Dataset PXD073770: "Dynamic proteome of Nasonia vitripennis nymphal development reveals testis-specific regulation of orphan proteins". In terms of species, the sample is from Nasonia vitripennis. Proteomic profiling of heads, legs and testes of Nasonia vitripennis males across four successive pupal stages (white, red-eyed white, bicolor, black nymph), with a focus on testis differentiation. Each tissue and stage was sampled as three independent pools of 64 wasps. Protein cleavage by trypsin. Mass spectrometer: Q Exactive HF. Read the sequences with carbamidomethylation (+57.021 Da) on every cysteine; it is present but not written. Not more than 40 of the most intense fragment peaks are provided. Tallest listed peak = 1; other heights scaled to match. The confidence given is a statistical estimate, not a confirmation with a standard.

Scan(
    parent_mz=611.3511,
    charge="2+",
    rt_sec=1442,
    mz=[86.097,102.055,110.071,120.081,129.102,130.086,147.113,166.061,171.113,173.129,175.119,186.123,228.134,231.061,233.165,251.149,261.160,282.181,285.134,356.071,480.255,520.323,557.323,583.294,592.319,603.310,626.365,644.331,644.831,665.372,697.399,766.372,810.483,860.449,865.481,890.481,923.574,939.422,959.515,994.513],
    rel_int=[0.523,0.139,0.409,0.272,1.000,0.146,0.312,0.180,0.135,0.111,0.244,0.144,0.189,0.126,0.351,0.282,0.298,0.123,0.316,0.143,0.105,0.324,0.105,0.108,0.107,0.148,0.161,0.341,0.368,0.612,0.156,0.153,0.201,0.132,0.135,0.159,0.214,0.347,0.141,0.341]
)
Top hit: KVESLPAPQPR
Chance of being right: 0.90
Modifications: none; Chemical formula: C54H92N16O16; Calculated monoisotopic mass: 1220.6877 Da; Error: -0.1 ppm; Bonds covered: 4 of 10; Protein match: Chromatin-remodeling complex ATPase chain Iswi (A0A7M7T655); Protein positions: 1009-1019; Measured neutral mass: 1220.688 Da
Assignments: 175.119 y1; 665.372 y6; 865.481 y8; 994.513 y9; 557.323 b5; 480.255 y4-NH3; 86.097 immonium L/I; 102.055 immonium E